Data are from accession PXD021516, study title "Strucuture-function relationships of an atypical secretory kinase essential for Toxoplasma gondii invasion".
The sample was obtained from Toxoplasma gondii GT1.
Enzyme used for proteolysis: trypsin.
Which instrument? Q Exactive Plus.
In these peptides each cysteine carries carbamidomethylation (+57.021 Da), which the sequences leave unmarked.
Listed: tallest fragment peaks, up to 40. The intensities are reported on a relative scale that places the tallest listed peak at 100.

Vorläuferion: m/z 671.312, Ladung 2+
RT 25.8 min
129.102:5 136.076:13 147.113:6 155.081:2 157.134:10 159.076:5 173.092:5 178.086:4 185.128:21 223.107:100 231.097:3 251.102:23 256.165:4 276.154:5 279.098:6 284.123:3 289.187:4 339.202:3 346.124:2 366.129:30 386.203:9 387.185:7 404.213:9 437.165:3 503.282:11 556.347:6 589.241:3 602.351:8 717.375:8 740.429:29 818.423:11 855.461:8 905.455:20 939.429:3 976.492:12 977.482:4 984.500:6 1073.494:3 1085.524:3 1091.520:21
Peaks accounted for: {"223.11": "a2", "366.13": "b3", "251.10": "b2", "1091.52": "y10", "905.46": "y8", "136.08": "imm. Y", "976.49": "y9", "503.28": "y4", "818.42": "y7", "404.21": "y3", "386.20": "y3-H2O", "602.35": "y5", "717.38": "y6", "387.19": "y3-NH3", "279.10": "internal YD", "147.11": "y1", "159.08": "internal AS", "276.15": "y2", "129.10": "y1-H2O", "437.17": "b4"}
Sequence: SYDASTDVVQEK
Confidence in the match: 0.99
Modified residues: none | Molecular formula: C56H88N14O24 | Monoisotopic mass: 1340.6096 Da | Explained intensity: 71% | Bonds covered: 10 of 11 | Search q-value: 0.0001 | Taxon: Toxoplasma gondii | Order taken from the database: S1-Y2
Apparently also in the isolation window: LAATEDPSPAVAAK, charge 2, m/z 670.86; its peaks: b2 185.13, b3 256.17, y3 289.19, y6 556.35, y8 740.43, y9 855.46, y10 984.50